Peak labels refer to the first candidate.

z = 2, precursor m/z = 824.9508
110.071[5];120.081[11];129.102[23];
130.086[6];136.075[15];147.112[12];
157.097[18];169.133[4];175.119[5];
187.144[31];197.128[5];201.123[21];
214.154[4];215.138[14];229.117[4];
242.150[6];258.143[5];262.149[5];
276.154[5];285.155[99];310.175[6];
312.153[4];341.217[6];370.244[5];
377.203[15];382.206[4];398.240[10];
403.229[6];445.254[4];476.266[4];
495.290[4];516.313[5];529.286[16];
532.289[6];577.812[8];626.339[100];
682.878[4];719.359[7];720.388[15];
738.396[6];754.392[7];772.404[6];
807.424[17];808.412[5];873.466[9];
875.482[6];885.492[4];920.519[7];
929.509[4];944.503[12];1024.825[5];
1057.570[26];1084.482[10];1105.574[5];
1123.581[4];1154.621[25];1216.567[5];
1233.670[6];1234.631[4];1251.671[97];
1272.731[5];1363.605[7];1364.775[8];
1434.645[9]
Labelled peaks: 110.071: imm(H), 120.081: imm(F), 129.102: a2, 130.086: y1-NH3, 147.112: y1, 157.097: b2, 201.123: internal-LS, 214.154: internal-QL-CO, 242.150: internal-QL, 258.143: y2-H2O, 276.154: y2, 285.155: b3, 341.217: internal-VQL, 370.244: a4, 377.203: y3, 398.240: b4, 445.254: internal-LPPH, 476.266: y4, 495.290: b5, 529.286: y9 2+, 532.289: internal-PPHLS, 577.812: y10 2+, 626.339: y11 2+, 682.878: y12 2+, 720.388: y6, 738.396: y13-NH3 2+, 807.424: y7, 920.519: y8, 929.509: b9, 1057.570: y9, 1154.621: y10, 1233.670: y11-H2O, 1234.631: y11-NH3, 1251.671: y11, 1364.775: y12
Interpretation: GVQLPPHLSPFVTEK 99%
Calculated monoisotopic mass: 1647.8984 Da | Residues the ladder does not order: G1-V2, P10-F11

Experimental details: Taxonomy: Homo sapiens. Tandem mass spectra were obtained by HCD.